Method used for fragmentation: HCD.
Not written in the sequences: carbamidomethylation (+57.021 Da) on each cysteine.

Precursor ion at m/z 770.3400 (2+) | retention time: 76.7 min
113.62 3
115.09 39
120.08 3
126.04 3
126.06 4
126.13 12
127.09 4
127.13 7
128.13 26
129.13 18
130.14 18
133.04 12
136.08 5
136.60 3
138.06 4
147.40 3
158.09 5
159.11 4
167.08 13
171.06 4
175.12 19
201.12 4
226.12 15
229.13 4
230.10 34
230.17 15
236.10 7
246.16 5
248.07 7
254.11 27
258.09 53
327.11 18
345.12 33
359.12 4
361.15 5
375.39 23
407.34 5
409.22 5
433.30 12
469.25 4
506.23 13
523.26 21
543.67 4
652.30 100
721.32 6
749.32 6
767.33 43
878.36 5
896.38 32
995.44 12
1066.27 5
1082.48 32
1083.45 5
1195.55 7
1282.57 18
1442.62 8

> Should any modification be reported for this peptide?
Yes, it has deamidation on N8.

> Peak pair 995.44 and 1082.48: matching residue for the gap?
Taking the difference yields 87.04, in agreement with serine (S), residue mass 87.03.

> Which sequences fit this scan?
1) PCSLSVEN(deam)ENYAR, very strong, 99%

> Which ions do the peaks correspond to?
mz,ion
133.04,Imm-C(cam)
136.08,Imm-Y
158.09,y1-NH3
175.12,y1
201.12,int. SL
229.13,y2-NH3
230.10,a2
246.16,y2
248.07,int. CS
258.09,b2
327.11,b3-H2O
345.12,b3
359.12,int. N(deam)EN
361.15,int. CSL
409.22,y3
506.23,y4-NH3
523.26,y4
652.30,y5
749.32,y6-H2O
767.33,y6
878.36,y7-H2O
896.38,y7
995.44,y8
1082.48,y9
1195.55,y10
1282.57,y11
1442.62,y12

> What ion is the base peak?
At m/z 652.30: y5, corresponding to the last 5 residues (ENYAR), charge 1+.

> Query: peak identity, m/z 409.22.
m/z 409.22 is due to y3, that is, the last 3 residues (YAR), charge 1+.